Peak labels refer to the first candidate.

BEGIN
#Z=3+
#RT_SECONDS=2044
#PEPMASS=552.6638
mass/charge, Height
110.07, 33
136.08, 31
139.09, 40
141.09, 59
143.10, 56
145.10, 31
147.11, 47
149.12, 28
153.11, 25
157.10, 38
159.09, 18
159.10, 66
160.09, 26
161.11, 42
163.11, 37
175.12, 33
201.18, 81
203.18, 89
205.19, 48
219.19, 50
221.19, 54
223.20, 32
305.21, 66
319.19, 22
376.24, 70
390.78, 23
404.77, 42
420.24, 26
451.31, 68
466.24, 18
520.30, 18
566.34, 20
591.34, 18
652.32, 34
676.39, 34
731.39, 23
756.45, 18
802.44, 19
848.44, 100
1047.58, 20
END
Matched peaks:
Imm-Y: 136.08
Imm-W: 159.09
y1: 175.12
b1: 376.24
b2^2+: 404.77
y4: 466.24
y5: 652.32
y7: 848.44
Top hit: [+304.2054]-AK[+304.2054]PVWYAGR [secure]
Elemental formula: C64[13C]14H122N20[15N]2O17
Theoretical neutral mass: 1654.9769 Da
Mass error: -4.4 ppm
Explained intensity: 22%
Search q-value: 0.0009
Neutral mass: 1654.970 Da
Residues whose order the peaks leave open: P3-V4, Y6-G8

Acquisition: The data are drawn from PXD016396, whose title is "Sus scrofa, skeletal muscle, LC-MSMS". Sample from Sus scrofa domesticus. Experimental condition: run type: fraction series; strain: Duroc x Landrace x Large White crossbred; material: longissimus dorsi skeletal muscle; multiplexed diets: control (1.31% lysine), lysine deficiency (0.83% lysine), lysine rescue, pooled reference; fraction: 10. Digested with trypsin. Tandem mass spectra were obtained on Orbitrap Fusion by means of HCD fragmentation.